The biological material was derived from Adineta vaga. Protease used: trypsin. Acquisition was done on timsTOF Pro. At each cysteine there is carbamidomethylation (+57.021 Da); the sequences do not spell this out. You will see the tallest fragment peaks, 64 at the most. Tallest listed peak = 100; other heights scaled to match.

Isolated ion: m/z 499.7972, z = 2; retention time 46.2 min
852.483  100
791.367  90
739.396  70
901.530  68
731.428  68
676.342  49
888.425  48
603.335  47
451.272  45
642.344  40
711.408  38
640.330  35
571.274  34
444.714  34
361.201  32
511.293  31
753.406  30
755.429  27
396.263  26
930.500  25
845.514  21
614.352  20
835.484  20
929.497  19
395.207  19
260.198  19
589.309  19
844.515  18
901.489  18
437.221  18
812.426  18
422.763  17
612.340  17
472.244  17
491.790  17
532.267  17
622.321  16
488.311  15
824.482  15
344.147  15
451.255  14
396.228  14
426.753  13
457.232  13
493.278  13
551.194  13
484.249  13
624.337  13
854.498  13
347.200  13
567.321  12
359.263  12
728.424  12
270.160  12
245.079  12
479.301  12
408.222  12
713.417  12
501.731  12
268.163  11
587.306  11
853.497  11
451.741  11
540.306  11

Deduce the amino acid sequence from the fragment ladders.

With m/z 499.7972 and charge 2+, the precursor has a neutral mass of 997.580 Da.

We read the y series from the C-terminus, starting from water plus a proton (19.018):
y2 260.198: +241.180 = a gap consistent with K + L/I
y3 359.263: +99.065 = V
y4 488.311: +129.048 = E
y5 603.335: +115.024 = D
y6 731.428: +128.093 = K
y7 844.515: +113.087 = L/I
y8 901.530: +57.015 = G
What is left from the last y ion to MH+: 97.06 = P

The b-ion series, read from the N-terminus, with a start of 1.007 (one proton):
b(n) 268.163: +267.156 = an unassigned stretch
b(n) 396.263: +128.100 = K
b(n) 511.293: +115.030 = D
b(n) 640.330: +129.037 = E
b(n) 739.396: +99.066 = V
b(n) 852.483: +113.087 = L/I
From the final b ion to the full peptide (MH+, water subtracted): 128.09 = K

The peptide that matches is PGLKDEVLK, with a calculated mass of 997.581 Da. Telling L from I takes more than these masses.

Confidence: high
Assignments:
  245.079 internal DE
  260.198 y2
  268.163 b3
  344.147 internal DEV
  359.263 y3
  361.201 b7-H2O^2+
  396.263 b4
  422.763 y7^2+
  426.753 b8^2+
  451.272 y8^2+
  457.232 internal DEVL
  472.244 internal KDEV
  488.311 y4
  493.278 b5-H2O
  511.293 b5
  603.335 y5
  612.340 a6
  622.321 b6-H2O
  640.330 b6
  711.408 a7
  713.417 y6-H2O
  731.428 y6
  739.396 b7
  844.515 y7
  852.483 b8
  901.530 y8